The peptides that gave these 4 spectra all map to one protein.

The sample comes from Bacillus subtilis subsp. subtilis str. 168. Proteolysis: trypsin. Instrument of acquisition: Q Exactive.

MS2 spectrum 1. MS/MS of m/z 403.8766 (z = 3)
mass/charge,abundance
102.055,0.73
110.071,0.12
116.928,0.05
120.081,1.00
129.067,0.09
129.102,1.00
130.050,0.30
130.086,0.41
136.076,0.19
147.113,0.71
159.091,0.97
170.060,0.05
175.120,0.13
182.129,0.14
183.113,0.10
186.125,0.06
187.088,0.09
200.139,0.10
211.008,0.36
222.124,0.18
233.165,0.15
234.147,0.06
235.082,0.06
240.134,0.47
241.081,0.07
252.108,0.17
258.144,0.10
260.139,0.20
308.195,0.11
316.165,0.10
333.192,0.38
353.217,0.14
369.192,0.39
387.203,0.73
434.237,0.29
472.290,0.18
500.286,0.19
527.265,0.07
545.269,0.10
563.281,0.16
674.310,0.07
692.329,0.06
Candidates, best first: {"EKFLEETWK": "confident"}
Peak annotations: y1 +K 147.113; y2 +W 333.192; y3 +T 434.237; y4 +E 563.281; y5 +E 692.329; b2 +EK 258.144; y1-H2O 129.102; y1-NH3 130.086; y2-NH3 316.165; y4-H2O 545.269; y5-H2O 674.310; b2-H2O 240.134; b3-H2O 387.203; b4-H2O 500.286; a1 102.055; imm F 120.081; imm W 159.091

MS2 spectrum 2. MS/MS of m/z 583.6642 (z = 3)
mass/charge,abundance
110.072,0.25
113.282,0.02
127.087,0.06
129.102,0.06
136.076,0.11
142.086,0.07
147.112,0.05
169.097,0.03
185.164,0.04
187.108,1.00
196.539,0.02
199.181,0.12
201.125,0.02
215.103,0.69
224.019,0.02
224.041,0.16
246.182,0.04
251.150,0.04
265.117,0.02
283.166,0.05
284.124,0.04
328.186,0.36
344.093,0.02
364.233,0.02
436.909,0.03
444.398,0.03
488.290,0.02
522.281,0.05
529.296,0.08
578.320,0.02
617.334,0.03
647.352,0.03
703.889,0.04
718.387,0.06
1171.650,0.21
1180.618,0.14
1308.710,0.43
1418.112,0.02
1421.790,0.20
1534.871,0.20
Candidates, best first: {"DVLIHGLIRDEQGRK": "confident"}
Peak annotations: y1 +K 147.112; y4 +QGR 488.290; y5 +E 617.334; y10 1171.650; y11 +H 1308.710; y12 +I 1421.790; y13 +L 1534.871; b2 +DV 215.103; b3 +L 328.186; b5 +IH 578.320; y1-H2O 129.102; a2 187.108; internal-IH 251.150; internal-LIH 364.233; imm H 110.072

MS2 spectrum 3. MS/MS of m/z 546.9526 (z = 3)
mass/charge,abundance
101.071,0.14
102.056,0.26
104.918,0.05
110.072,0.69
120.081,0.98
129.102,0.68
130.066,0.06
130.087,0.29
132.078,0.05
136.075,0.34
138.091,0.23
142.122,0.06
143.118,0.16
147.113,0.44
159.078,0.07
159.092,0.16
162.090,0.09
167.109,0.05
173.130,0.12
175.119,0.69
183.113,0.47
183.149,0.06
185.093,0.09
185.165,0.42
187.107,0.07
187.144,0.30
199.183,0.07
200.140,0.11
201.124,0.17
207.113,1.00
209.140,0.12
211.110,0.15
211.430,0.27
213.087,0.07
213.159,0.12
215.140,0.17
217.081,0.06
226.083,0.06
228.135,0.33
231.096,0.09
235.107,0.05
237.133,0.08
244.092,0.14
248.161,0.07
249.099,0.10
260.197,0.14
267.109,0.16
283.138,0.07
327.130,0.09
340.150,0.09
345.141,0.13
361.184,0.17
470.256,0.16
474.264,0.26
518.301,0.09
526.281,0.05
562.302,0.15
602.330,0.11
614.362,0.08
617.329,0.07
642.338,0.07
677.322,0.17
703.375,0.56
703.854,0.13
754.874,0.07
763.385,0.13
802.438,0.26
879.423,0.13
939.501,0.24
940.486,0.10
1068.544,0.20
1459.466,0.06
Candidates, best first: {"LNETIEHVTQLADR": "confident"}
Peak annotations: y1 +R 175.119; y3 +AD 361.184; y4 +L 474.264; y5 +Q 602.330; y6 +T 703.375; y7 +V 802.438; y8 +H 939.501; y8 2+ 470.256; y9 +E 1068.544; y13 2+ 763.385; b2 +LN 228.135; y13-NH3 2+ 754.874; b2-NH3 211.110; b3-NH3 340.150; a2 200.140; internal-NET-H2O 327.130; internal-NET 345.141; imm Q 101.071; imm E 102.056; imm H 110.072

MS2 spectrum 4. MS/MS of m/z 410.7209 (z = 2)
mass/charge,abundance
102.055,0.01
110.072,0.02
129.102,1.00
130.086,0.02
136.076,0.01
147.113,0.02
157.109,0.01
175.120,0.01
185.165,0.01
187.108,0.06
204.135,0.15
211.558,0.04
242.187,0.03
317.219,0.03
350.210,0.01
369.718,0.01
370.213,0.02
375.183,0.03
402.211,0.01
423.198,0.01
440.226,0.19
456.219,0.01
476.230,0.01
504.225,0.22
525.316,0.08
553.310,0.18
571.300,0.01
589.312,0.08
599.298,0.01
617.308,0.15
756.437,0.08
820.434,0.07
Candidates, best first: {"RM(ox)AELKG": "probable"}
Peak annotations: y2 +KG 204.135; y3 +L 317.219; b3 +RM(ox)A 375.183; b4 +E 504.225; b5 +L 617.308; y2-NH3 187.108; b4-CH4SO 440.226; b5-CH4SO 553.310; b5-H2O 599.298; a4 476.230; a5 589.312; parent-NH3 2+ 402.211; parent 820.434; imm E 102.055

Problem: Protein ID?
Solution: Valine--tRNA ligase (valS, Q05873).

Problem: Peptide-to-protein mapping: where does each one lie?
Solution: EKFLEETWK (114-122), DVLIHGLIRDEQGRK (511-525), LNETIEHVTQLADR (615-628), RMAELKG (874-880).

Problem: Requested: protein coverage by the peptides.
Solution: Residue count: 45 covered of 880 total (5%).